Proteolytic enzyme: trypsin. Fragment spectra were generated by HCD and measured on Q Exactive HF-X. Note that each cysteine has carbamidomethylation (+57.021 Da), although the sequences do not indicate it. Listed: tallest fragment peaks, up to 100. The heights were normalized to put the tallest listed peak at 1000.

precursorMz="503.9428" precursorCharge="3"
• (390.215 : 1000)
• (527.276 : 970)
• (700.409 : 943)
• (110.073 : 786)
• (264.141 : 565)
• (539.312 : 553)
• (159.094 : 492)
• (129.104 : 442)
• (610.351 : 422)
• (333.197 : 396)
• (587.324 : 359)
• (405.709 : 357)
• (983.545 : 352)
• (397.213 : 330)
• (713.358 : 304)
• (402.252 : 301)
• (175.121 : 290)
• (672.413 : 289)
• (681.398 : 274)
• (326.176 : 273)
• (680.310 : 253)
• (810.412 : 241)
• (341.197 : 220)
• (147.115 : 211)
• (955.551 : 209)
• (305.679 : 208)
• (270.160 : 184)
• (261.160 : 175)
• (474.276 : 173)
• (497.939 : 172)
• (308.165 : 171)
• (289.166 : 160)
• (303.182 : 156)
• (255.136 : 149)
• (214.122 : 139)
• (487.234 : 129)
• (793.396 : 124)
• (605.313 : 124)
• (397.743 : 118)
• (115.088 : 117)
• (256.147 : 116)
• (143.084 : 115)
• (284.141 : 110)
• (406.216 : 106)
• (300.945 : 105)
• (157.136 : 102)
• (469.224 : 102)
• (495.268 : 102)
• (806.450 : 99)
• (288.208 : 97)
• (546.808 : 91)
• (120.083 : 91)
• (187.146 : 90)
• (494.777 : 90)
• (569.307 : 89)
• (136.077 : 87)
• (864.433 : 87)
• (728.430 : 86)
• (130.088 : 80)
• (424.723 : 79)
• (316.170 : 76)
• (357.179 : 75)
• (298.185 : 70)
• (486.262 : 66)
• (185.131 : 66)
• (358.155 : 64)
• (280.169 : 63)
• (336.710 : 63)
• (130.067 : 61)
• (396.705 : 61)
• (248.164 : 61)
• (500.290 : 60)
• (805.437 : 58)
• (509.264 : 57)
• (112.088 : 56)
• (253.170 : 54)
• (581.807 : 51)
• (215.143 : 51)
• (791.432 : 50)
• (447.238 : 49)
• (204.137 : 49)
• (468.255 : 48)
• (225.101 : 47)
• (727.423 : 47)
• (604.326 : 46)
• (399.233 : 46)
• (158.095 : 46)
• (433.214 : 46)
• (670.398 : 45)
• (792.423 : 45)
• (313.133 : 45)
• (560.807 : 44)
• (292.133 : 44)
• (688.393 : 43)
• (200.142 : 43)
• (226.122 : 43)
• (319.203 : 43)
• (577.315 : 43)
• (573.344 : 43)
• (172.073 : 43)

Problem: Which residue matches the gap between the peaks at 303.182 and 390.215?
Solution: The gap comes to 87.033. The residue that fits is serine (S), residue mass 87.032.

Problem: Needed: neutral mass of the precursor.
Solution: 1508.807 Da [(m/z − 1.00728) × 3].

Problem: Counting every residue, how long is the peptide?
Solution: Residue count: 13.

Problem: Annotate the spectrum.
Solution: {"110.073": "H immonium", "112.088": "R-NH3 immonium", "158.095": "y1-NH3", "159.094": "W immonium", "175.121": "y1", "225.101": "internal-HS", "253.170": "b2-NH3", "255.136": "y5-H2O^2+", "256.147": "internal-PW-CO", "264.141": "y5^2+", "284.141": "internal-PW", "303.182": "y3", "357.179": "y6^2+", "390.215": "y4", "396.705": "y7-H2O^2+", "399.233": "b7^2+", "405.709": "y7^2+", "497.939": "prec-H2O^3+", "500.290": "b4", "509.264": "y5-H2O", "527.276": "y5", "560.807": "b9^2+", "569.307": "b5-H2O", "587.324": "b5", "604.326": "b10^2+", "672.413": "a6", "700.409": "b6", "713.358": "y6", "810.412": "y7", "955.551": "a8", "983.545": "b8"}

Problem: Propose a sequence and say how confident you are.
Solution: LRTESLPWHSAGR (prob. 99%)

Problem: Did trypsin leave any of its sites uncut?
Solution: The peptide has 1, after R2.